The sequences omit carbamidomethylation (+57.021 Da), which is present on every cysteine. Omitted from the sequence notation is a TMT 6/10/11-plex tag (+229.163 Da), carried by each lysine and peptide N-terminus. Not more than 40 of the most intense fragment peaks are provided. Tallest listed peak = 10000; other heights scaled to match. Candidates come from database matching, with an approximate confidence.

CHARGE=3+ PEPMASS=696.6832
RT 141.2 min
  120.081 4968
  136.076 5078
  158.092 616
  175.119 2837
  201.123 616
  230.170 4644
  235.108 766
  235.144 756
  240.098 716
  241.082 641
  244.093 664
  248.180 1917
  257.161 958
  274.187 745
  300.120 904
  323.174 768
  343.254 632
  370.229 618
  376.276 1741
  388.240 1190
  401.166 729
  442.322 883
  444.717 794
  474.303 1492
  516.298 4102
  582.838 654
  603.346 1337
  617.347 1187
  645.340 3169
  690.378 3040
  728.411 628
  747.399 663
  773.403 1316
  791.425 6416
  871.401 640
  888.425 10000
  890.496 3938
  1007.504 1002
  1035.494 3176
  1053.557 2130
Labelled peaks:
175.119: y1 +R
274.187: y2 +V
474.303: y4 +TV
603.346: y5 +E
690.378: y6 +S
791.425: y7 +T
890.496: y8 +V
1053.557: y9 +Y
388.240: b2 +GT
516.298: b3 +Q
645.340: b4 +E
773.403: b5 +Q
888.425: b6 +D
1035.494: b7 +F
158.092: y1-NH3
257.161: y2-NH3
370.229: b2-H2O
871.401: b6-NH3
617.347: a4
1007.504: a7
201.123: int. VT
244.093: int. QD
120.081: Imm-F
136.076: Imm-Y
230.170: tag ion
Candidates:
  GTQEQDFYVTSETVVR [very high, 99%]
Monoisotopic mass: 2087.0374 Da
Cleavages seen: 13 of 15
Source protein: Plasma serine protease inhibitor (SERPINA5, P05154)
Protein positions: 217-232
Protein's organism: Homo sapiens
Neutral mass: 2087.028 Da
Order not shown by the fragments: G1-T2, T13-V14

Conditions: Origin (species): Homo sapiens. Sample conditions: material: lung tissue; clinical group: never-smoker lung adenocarcinoma without EGFR or ALK alteration; extract: tryptic peptides, high-pH reversed-phase fraction, global proteome; fraction: 15. Protease used: trypsin. Acquisition details: instrument Q Exactive, fragmentation HCD.